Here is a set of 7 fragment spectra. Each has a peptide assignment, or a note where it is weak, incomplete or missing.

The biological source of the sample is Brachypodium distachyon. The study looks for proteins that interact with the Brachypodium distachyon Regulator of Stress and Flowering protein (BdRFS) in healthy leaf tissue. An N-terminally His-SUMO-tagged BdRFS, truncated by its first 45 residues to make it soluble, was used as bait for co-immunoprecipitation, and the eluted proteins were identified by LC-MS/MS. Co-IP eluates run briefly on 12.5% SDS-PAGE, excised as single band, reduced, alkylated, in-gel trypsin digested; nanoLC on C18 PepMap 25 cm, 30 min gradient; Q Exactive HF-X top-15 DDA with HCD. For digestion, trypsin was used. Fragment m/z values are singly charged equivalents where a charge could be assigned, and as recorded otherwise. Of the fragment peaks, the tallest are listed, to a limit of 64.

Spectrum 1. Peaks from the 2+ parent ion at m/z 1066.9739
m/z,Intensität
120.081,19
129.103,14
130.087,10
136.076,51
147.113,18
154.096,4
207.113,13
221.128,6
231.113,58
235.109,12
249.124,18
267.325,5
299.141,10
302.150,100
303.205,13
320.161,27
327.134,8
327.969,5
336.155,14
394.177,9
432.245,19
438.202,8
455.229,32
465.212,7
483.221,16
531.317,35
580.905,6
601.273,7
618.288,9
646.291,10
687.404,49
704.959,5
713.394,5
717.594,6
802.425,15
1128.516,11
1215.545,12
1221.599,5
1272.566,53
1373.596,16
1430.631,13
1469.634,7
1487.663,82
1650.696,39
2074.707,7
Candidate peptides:
  FTAYYGGTGSD[Dehydrated]GGDDGVVEGVK, 40%
  FTAYYGGTGSDGGD[Dehydrated]DGVVEGVK, 40%
  something unlisted, 20%
Fragment ions for the leading candidate:
120.081 → imm. F
129.103 → y1-H2O
130.087 → y1-NH3
136.076 → imm. Y
147.113 → y1
207.113 → AY-CO internal
221.128 → a2
231.113 → b2-H2O
235.109 → AY internal
249.124 → b2
299.141 → YY-CO internal
302.150 → b3-H2O
303.205 → y3
320.161 → b3
327.134 → YY internal
336.155 → TAY internal
432.245 → y4
455.229 → a4
465.212 → b4-H2O
483.221 → b4
531.317 → y5
618.288 → a5
646.291 → b5
687.404 → y7
802.425 → y8
1128.516 → y12
1215.545 → y13
1272.566 → y14
1373.596 → y15
1430.631 → y16
1469.634 → y17-H2O
1487.663 → y17

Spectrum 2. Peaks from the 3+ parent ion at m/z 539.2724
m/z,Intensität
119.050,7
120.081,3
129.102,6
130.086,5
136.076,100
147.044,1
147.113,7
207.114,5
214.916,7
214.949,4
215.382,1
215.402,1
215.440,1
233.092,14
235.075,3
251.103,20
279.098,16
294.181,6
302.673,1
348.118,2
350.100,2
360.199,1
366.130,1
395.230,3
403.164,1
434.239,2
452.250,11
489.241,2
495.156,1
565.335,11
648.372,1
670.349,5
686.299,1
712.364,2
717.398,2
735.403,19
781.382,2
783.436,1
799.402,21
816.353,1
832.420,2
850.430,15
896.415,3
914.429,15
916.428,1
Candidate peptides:
  RLDS[Formyl]IGLENTEANR, 35%
  [Formyl]-RLDSIGLENTEANR, 5%
  something unlisted, 60%
Fragment ions for the leading candidate:
360.199 → y3
489.241 → y4
670.349 → b6
783.436 → b7
816.353 → y7-NH3

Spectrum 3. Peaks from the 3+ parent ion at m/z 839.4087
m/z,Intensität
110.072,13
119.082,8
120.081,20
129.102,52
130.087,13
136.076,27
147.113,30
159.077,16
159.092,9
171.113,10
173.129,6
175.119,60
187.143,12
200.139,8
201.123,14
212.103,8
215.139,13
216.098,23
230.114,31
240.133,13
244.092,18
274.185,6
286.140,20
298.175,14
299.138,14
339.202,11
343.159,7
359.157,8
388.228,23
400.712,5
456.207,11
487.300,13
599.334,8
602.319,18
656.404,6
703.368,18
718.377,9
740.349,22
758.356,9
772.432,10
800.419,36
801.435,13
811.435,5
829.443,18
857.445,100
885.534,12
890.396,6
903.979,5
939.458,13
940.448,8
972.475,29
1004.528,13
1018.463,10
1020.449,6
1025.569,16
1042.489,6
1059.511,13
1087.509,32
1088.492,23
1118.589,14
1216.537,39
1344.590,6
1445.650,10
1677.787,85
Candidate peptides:
  GTSQVEGVVTLTQEDDGPTS[Formyl]VNVR, 85%
  something unlisted, 15%
Fragment ions:
159.077 → b2
175.119 → y1
274.185 → y2
286.140 → VEG internal
388.228 → y3
400.712 → y7(2+)
456.207 → b5-NH3
487.300 → y4
602.319 → y5
703.368 → y6
740.349 → b8-H2O
758.356 → b8
800.419 → y7
857.445 → b9
972.475 → y9
1087.509 → y10
1216.537 → y11
1344.590 → y12
1445.650 → y13

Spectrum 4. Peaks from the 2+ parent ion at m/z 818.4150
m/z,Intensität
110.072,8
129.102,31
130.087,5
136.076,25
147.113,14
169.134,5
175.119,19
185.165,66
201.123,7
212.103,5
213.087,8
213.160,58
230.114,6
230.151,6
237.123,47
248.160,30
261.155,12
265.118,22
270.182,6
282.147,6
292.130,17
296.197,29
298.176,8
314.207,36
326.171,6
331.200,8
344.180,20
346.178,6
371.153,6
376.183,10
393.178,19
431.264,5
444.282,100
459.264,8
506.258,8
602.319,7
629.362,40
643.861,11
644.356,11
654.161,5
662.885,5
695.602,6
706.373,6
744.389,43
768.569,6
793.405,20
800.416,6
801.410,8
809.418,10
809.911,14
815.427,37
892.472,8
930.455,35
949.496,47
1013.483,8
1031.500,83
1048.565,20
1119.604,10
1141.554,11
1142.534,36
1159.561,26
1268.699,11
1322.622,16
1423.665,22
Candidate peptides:
  ASTEQAVGVSTVTTER, 99%
Fragment ions:
175.119 → y1
371.153 → b4-H2O
506.258 → y4
706.373 → y6
793.405 → y7
892.472 → y8
930.455 → b10
949.496 → y9
1013.483 → b11-H2O
1031.500 → b11
1048.565 → y10
1119.604 → y11

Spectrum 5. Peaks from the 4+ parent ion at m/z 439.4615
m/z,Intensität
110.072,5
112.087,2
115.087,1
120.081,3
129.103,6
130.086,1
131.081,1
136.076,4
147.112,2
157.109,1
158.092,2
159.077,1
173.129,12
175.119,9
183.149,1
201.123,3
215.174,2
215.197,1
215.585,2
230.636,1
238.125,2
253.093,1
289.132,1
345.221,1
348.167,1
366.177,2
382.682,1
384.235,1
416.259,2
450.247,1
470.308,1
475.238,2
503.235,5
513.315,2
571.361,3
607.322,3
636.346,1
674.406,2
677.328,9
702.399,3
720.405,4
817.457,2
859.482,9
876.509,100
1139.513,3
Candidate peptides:
  HDLHISAYGEGN[Deamidated]ERR, 70%
  something unlisted, 30%
Fragment ions:
110.072 → imm. H
112.087 → imm. R-NH3
136.076 → imm. Y
157.109 → y1-H2O
158.092 → y1-NH3
175.119 → y1
230.636 → y3(2+)
253.093 → b2
348.167 → b3-H2O
366.177 → b3
475.238 → a4
503.235 → b4
1139.513 → y10

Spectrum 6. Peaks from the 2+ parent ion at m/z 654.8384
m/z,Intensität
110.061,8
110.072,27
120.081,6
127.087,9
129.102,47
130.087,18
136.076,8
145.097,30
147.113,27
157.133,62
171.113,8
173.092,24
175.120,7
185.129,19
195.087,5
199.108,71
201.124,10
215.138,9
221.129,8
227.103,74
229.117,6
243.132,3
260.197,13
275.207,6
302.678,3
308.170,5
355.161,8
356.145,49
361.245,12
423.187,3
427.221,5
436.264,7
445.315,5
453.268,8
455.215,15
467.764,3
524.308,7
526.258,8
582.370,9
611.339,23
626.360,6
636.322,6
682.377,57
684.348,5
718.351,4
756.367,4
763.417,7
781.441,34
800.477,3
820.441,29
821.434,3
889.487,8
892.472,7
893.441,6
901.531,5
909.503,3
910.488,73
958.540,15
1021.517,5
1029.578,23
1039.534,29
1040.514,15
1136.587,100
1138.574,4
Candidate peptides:
  ATPEQ[Deamidated]VASYTLK, 99%
Fragment ions:
129.102 → y1-H2O
130.087 → y1-NH3
136.076 → imm. Y
145.097 → a2
147.113 → y1
171.113 → VA internal
173.092 → b2
199.108 → TP internal
201.124 → Q[Deamidated]V-CO internal
215.138 → TL internal
227.103 → PE internal
229.117 → Q[Deamidated]V internal
260.197 → y2
356.145 → PEQ[Deamidated] internal
361.245 → y3
423.187 → ASYT internal
455.215 → PEQ[Deamidated]V internal
524.308 → y4
611.339 → y5
682.377 → y6
781.441 → y7
892.472 → y8-H2O
910.488 → y8
1021.517 → y9-H2O
1039.534 → y9
1136.587 → y10

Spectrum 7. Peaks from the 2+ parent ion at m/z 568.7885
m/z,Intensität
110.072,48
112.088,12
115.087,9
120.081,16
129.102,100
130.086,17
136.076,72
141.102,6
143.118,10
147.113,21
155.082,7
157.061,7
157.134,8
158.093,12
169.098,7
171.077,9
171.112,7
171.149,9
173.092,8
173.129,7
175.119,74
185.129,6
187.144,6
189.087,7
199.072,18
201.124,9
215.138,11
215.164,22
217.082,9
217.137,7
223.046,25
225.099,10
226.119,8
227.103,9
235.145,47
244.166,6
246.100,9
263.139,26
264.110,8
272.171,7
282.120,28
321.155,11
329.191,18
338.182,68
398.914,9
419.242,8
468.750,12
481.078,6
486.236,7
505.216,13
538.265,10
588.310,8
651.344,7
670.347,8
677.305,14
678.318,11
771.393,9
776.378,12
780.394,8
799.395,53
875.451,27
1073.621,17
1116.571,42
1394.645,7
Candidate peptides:
  AEREIAEYR, 99%
Fragment ions:
112.088 → imm. R-NH3
136.076 → imm. Y
158.093 → y1-NH3
173.092 → a2
175.119 → y1
321.155 → y2-NH3
329.191 → a3
338.182 → y2
468.750 → y7(2+)
486.236 → b4
538.265 → y4
651.344 → y5
670.347 → b6
780.394 → y6
799.395 → b7